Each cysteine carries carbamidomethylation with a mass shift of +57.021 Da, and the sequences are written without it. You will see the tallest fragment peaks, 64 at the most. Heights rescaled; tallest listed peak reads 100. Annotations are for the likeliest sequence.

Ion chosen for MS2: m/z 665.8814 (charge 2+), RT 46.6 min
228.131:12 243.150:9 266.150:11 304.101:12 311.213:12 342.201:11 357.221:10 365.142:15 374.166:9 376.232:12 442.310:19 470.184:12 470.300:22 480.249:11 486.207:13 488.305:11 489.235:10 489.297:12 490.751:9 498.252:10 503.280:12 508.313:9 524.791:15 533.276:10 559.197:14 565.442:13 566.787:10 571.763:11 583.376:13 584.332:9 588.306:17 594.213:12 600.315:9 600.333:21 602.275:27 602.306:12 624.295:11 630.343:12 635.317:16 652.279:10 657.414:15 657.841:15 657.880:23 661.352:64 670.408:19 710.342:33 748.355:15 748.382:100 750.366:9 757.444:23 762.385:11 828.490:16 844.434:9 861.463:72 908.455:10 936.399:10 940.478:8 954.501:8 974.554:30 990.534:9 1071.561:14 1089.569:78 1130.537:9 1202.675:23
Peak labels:
503.280 y4
661.352 y6 +SA
748.382 y7 +S
861.463 y8 +I
974.554 y9 +I
1089.569 y10 +D
1202.675 y11 +L
470.300 b4
583.376 b5 +I
670.408 b6 +S
757.444 b7 +S
828.490 b8 +A
1071.561 b10 +QD
844.434 y8-NH3
342.201 internal-LDI
374.166 internal-SSAQ
Candidates:
1. KLDIISSAQDLK [0.99]
Formula: C58H103N15O20; Theoretical neutral mass: 1329.7504 Da; Precursor error: -1.6 ppm; Intensity explained: 46%; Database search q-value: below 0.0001; Measured neutral mass: 1329.748 Da; Residues whose order the peaks leave open: Q9-D10, L11-K12

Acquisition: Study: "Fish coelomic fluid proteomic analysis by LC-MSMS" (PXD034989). The sample was digested using trypsin. Instrument for these spectra: timsTOF Pro.